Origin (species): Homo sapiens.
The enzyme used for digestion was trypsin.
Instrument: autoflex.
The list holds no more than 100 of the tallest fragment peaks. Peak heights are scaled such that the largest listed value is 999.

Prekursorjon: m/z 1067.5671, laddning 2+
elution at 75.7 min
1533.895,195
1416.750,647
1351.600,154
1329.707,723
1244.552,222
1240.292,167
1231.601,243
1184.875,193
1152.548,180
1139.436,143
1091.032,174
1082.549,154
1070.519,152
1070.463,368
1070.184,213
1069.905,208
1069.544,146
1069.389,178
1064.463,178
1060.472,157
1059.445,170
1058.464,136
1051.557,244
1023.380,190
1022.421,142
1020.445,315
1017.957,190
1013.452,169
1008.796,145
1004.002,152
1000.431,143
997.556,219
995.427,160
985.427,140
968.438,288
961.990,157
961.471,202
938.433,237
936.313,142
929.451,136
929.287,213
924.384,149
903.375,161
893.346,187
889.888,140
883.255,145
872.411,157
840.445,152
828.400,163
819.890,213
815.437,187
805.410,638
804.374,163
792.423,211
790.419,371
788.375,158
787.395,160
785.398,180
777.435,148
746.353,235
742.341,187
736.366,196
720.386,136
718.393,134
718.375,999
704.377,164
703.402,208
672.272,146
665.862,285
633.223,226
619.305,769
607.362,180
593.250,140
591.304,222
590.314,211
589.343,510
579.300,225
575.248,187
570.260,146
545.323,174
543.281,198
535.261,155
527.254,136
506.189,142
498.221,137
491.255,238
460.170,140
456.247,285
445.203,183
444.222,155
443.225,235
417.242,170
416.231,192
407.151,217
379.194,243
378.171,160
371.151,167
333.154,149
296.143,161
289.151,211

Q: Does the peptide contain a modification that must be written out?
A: Modifications to report: none.

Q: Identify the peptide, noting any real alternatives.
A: {"VLQDYVSPTLDLSNPAVFR": "99%"}

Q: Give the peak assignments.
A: 589.343 y5+; 703.402 y6+; 790.419 y7+; 1329.707 y12+; 1416.750 y13+; 961.471 y17++; 456.247 b4+; 619.305 b5+; 718.375 b6+; 805.410 b7+; 1231.601 b11+; 787.395 b7-H2O+; 788.375 b7-NH3+; 407.151 internal QDY

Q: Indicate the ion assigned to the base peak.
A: At m/z 718.375 the ion is b6+, which denotes the first 6 residues (VLQDYV), charge 1+.

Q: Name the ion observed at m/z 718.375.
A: Identity of m/z 718.375: b6+ - the first 6 residues (VLQDYV), charge 1+.

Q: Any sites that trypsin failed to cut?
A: No missed cleavages.

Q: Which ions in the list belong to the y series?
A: y5, y6, y7, y12, y13 and y17.